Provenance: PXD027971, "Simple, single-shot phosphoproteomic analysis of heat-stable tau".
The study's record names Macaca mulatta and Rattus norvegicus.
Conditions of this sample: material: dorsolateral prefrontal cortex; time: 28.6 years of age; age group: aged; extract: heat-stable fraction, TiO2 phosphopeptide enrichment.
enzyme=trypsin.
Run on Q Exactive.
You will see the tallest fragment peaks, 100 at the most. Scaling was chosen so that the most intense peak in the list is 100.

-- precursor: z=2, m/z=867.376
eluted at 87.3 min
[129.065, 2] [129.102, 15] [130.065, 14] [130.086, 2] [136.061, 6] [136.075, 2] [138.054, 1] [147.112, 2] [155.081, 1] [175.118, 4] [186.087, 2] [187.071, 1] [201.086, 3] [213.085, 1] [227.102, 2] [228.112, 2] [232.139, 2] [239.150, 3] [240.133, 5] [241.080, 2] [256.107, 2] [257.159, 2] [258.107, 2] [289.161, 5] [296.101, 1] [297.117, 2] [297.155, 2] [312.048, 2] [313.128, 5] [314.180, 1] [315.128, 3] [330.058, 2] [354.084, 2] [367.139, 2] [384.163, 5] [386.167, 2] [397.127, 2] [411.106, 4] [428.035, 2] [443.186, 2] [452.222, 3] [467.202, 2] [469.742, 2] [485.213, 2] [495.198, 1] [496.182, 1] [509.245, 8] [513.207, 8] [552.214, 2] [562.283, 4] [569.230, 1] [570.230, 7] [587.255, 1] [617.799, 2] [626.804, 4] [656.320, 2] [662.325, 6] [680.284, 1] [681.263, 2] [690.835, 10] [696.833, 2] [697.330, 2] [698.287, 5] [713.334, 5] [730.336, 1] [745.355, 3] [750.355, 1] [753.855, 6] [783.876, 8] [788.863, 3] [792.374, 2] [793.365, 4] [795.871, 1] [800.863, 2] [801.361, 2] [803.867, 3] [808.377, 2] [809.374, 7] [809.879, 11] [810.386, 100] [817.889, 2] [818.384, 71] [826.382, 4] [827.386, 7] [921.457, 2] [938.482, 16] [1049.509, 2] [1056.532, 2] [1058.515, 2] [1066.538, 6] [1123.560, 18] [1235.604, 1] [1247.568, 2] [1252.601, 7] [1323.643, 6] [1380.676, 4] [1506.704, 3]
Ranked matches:
* S[+79.9663]WGAEGQKPGFGYGGR (prob. 99%)
Chemical formula: C74H105N22O25P | Theoretical neutral mass: 1732.7359 Da | Intensity explained: 70% | Backbone bonds with an ion: 15 of 15 | Measured neutral mass: 1732.737 Da | Residues the ladder does not order: none
Ions assigned: 175.118 -> y1, 232.139 -> y2, 289.161 -> y3, 452.222 -> y4, 509.245 -> y5, 656.320 -> y6, 713.334 -> y7, 810.386 -> y8, 938.482 -> y9, 469.742 -> y9(2+), 1066.538 -> y10, 1123.560 -> y11, 562.283 -> y11(2+), 1252.601 -> y12, 626.804 -> y12(2+), 1323.643 -> y13, 662.325 -> y13(2+), 690.835 -> y14(2+), 783.876 -> y15(2+), 354.084 -> b2, 411.106 -> b3, 793.365 -> y8-NH3, 921.457 -> y9-NH3, 1049.509 -> y10-NH3, 617.799 -> y12-H2O(2+), 256.107 -> b2-H3PO4, 313.128 -> b3-H3PO4, 384.163 -> b4-H3PO4, 513.207 -> b5-H3PO4, 570.230 -> b6-H3PO4, 698.287 -> b7-H3PO4, 826.382 -> b8-H3PO4, 818.384 -> prec-H3PO4(2+), 129.065 -> int(GA), 155.081 -> int(PG), 186.087 -> int(GQ), 187.071 -> int(EG), 201.086 -> int(AE), 257.159 -> int(QK), 258.107 -> int(GAE), 297.117 -> int(EGQ-H2O), 314.180 -> int(GQK), 315.128 -> int(EGQ), 386.167 -> int(AEGQ), 136.075 -> Y immonium